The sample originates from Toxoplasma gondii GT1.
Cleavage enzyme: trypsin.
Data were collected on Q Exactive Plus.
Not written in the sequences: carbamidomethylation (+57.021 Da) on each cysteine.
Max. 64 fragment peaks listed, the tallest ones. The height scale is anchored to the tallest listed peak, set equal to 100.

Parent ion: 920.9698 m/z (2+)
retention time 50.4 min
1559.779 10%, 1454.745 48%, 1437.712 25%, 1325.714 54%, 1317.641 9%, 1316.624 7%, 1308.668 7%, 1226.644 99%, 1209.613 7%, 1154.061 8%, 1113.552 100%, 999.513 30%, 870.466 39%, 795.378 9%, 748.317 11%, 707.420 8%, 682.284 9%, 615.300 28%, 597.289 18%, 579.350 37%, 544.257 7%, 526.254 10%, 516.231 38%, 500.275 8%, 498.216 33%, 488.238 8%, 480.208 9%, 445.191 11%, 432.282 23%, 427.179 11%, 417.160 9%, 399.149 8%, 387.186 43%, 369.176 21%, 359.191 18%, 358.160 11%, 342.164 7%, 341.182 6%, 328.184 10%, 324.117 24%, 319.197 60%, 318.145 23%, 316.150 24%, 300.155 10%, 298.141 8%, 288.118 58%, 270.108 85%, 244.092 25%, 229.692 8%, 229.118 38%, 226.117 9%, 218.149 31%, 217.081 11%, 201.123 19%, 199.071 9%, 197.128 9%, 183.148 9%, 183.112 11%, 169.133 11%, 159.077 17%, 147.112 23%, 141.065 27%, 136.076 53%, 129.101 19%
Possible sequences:
#1 ASEVEVLNEYQFLTAK [almost certain, 99%]
Mods: none; Chemical formula: C83H129N19O28; Mass error: -0.2 ppm; Explained intensity: 83%; Source protein: Obg-like ATPase 1 (TGGT1_214350, A0A125YQA5); Residues the ladder does not order: A1-S2
Explained peaks:
- 129.101: y_1-H2O
- 136.076: Imm-Y
- 141.065: b_2-H2O
- 147.112: y_1
- 159.077: b_2
- 199.071: SE-H2O internal
- 201.123: y_2-NH3
- 217.081: SE internal
- 218.149: y_2
- 229.118: EV internal
- 244.092: NE internal
- 270.108: b_3-H2O
- 288.118: b_3
- 298.141: SEV-H2O internal
- 316.150: SEV internal
- 319.197: y_3
- 328.184: VEV internal
- 358.160: EVE internal
- 359.191: a_4
- 369.176: b_4-H2O
- 387.186: b_4
- 432.282: y_4
- 445.191: SEVE internal
- 488.238: a_5
- 498.216: b_5-H2O
- 516.231: b_5
- 579.350: y_5
- 597.289: b_6-H2O
- 615.300: b_6
- 707.420: y_6
- 870.466: y_7
- 999.513: y_8
- 1113.552: y_9
- 1209.613: y_10-NH3
- 1226.644: y_10
- 1308.668: y_11-NH3
- 1325.714: y_11
- 1437.712: y_12-NH3
- 1454.745: y_12